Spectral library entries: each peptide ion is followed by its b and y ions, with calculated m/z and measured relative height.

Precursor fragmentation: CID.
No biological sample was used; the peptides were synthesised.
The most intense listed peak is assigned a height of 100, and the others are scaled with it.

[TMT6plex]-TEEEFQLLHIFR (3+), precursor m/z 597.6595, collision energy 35
175.119 2 y1
286.669 22 y4++
322.187 17 y2
343.211 12 y5++
399.753 8 y6++
435.271 34 y3
460.260 5 b2
463.782 6 y7++
537.316 25 y8++
572.330 100 y4
589.303 12 b3
666.359 3 y10++
678.854 33 b9++
685.414 57 y5
718.346 84 b4
735.396 21 b10++
798.498 39 y6
808.930 7 b11++
865.414 20 b5
926.557 9 y7
993.473 34 b6
1106.557 14 b7
1219.641 11 b8

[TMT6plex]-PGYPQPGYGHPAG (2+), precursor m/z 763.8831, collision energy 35
244.129 7 y3
381.188 2 y4
438.210 3 y5
490.733 1 y10++
547.308 6 b3
601.273 3 y6
642.322 100 b10++
644.361 2 b4
658.294 2 y7
690.849 15 b11++
726.367 38 b12++
772.419 54 b5
926.493 8 b7
980.458 3 y10
1089.557 23 b8
1146.578 38 b9
1283.637 29 b10

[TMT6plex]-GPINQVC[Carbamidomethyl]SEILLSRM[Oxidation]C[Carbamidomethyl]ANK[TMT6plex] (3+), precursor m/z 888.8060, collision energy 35
376.276 1 y1
838.498 1 b6
868.422 100 y5
1214.604 1 b9

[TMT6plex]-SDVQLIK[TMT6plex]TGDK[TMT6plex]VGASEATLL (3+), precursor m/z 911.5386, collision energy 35
432.229 19 b2
531.298 7 b3
621.895 19 b7++
659.356 12 b4
672.419 7 b8++
695.393 2 y12++
700.929 33 b9++
704.383 5 y7
745.917 5 y13++
758.443 100 b10++
761.404 16 y8
772.440 51 b5
860.472 14 y9
885.524 19 b6
924.546 9 y14++
937.072 9 b11++
981.088 5 y15++
986.606 21 b12++
1015.117 9 b13++
1037.630 7 y16++
1050.635 9 b14++
1094.151 5 b15++
1101.659 9 y17++
1151.193 33 y18++
1158.672 12 b16++
1194.191 7 b17++
1208.707 2 y19++
1217.730 37 y10
1242.782 5 b7
1244.715 9 b18++
1389.779 5 y12
1490.826 5 y13
1515.878 5 b10

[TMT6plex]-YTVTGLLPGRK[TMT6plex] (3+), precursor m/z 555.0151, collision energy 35
188.642 4 y1++
266.692 2 y2++
295.203 1 y3++
343.729 26 y4++
376.276 29 y1
393.234 19 b1
400.271 9 y5++
456.813 3 y6++
485.324 11 y7++
494.281 13 b2
532.377 3 y2
585.382 8 y9++
589.398 2 y3
593.350 10 b3
635.906 100 y10++
644.385 34 b10++
686.451 34 y4
694.397 7 b4
751.419 50 b5
799.535 6 y5
864.503 57 b6
912.619 2 y6
969.641 5 y7
977.587 29 b7
1070.688 6 y8
1169.757 1 y9